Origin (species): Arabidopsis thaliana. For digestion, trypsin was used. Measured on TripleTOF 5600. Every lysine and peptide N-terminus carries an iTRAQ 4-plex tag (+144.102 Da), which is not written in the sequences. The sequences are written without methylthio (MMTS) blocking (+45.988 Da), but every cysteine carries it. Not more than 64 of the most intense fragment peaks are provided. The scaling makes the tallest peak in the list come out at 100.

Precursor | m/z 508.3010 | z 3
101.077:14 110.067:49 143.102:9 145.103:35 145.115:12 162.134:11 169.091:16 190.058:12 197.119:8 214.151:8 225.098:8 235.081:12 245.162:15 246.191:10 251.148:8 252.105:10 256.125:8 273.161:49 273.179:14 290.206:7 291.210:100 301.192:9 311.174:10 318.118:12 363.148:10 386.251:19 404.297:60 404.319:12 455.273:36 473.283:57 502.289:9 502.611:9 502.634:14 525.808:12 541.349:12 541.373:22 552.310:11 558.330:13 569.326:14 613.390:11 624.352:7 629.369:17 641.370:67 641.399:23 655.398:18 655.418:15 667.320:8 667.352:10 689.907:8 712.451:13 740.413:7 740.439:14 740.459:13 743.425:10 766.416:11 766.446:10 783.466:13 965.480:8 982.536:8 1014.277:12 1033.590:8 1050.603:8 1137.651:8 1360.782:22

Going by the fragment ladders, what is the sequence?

Precursor (3+) at m/z 508.3010: neutral mass 1521.881 Da.

y ladder, starting at 19.018 for water plus a proton, read from the C-terminus:
y1 291.210: +272.192 = K(+144.10)
y2 404.297: +113.087 = L/I
y3 541.349: +137.052 = H
y4 655.398: +114.049 = N
y5 783.466: +128.068 = Q
y(n) 1137.651: +354.185 = an unread stretch
Whole peptide (MH+) minus the last y ion: 385.24 = possibly L/I + Q, after taking off the terminal +144.10

For the b series, read from the N-terminus and start from a proton (1.007):
b2 386.251: +385.244 = possibly L/I + Q, after taking off the terminal +144.10
b3 473.283: +87.032 = S
b5 641.370: +168.087 = possibly A + P
b6 740.439: +99.069 = V
b8 982.536: +242.097 = possibly N + Q
End of the b ladder to MH+ - H2O: 522.34 = an unread stretch

These singly charged ions give only part of the sequence: <385.244>S<168.087>VQNHLK. Each L may be isoleucine.

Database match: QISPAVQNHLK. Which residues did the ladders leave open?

Gap 385.244 -> (+144.10)-QI (385.245)
Gap 168.087 -> PA (168.090)
Peptide mass: 1521.887 Da (calculated).

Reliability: 99%
Fragment ions: 251.148 int(HL) | 291.210 y1 | 386.251 b2 | 404.297 y2 | 455.273 b3-H2O | 473.283 b3 | 502.634 precursor-NH3^3 | 525.808 y8^2 | 541.349 y3 | 569.326 y9^2 | 624.352 b5-NH3 | 641.370 b5 | 655.398 y4 | 740.439 b6 | 783.466 y5 | 982.536 b8 | 1033.590 y8-NH3 | 1050.603 y8 | 1137.651 y9